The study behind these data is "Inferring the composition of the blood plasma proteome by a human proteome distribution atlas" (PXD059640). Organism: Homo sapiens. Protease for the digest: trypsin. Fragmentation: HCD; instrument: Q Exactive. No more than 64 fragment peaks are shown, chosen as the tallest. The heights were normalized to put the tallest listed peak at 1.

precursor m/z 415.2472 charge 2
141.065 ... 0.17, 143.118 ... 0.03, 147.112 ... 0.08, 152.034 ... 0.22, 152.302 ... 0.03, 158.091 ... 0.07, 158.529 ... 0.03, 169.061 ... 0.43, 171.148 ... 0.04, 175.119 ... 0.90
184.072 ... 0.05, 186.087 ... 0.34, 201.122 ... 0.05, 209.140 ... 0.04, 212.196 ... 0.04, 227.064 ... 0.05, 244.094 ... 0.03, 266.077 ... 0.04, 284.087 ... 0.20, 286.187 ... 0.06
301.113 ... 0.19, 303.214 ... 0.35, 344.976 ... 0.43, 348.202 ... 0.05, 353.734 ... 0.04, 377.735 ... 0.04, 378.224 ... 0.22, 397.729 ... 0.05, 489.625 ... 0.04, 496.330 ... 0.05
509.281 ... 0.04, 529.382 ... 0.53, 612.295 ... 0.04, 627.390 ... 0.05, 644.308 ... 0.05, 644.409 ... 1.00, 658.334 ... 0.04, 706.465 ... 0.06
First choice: GQDLLKR [95%]
Modifications: none
Molecular formula: C35H64N12O11
Mass error: -2.3 ppm
Intensity explained: 70%
Bonds covered: 4 of 6
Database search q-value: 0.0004
Neutral mass: 828.480 Da
Stretches of unproven order: G1-Q2
Ions assigned:
141.065 ... 0.17 "?", 143.118 ... 0.03 "?", 147.112 ... 0.08 "?", 152.034 ... 0.22 "?", 152.302 ... 0.03 "?", 158.091 ... 0.07 "a(2)", 158.529 ... 0.03 "?", 169.061 ... 0.43 "b(2)-NH3", 171.148 ... 0.04 "?", 175.119 ... 0.90 "y(1)"
184.072 ... 0.05 "?", 186.087 ... 0.34 "b(2)", 201.122 ... 0.05 "?", 209.140 ... 0.04 "?", 212.196 ... 0.04 "?", 227.064 ... 0.05 "?", 244.094 ... 0.03 "int QD", 266.077 ... 0.04 "?", 284.087 ... 0.20 "b(3)-NH3", 286.187 ... 0.06 "y(2)-NH3"
301.113 ... 0.19 "b(3)", 303.214 ... 0.35 "y(2)", 344.976 ... 0.43 "?", 348.202 ... 0.05 "?", 353.734 ... 0.04 "?", 377.735 ... 0.04 "y(6)-H2O++", 378.224 ... 0.22 "y(6)-NH3++", 397.729 ... 0.05 "?", 489.625 ... 0.04 "?", 496.330 ... 0.05 "?"
509.281 ... 0.04 "?", 529.382 ... 0.53 "y(4)", 612.295 ... 0.04 "?", 627.390 ... 0.05 "?", 644.308 ... 0.05 "?", 644.409 ... 1.00 "y(5)", 658.334 ... 0.04 "?", 706.465 ... 0.06 "?"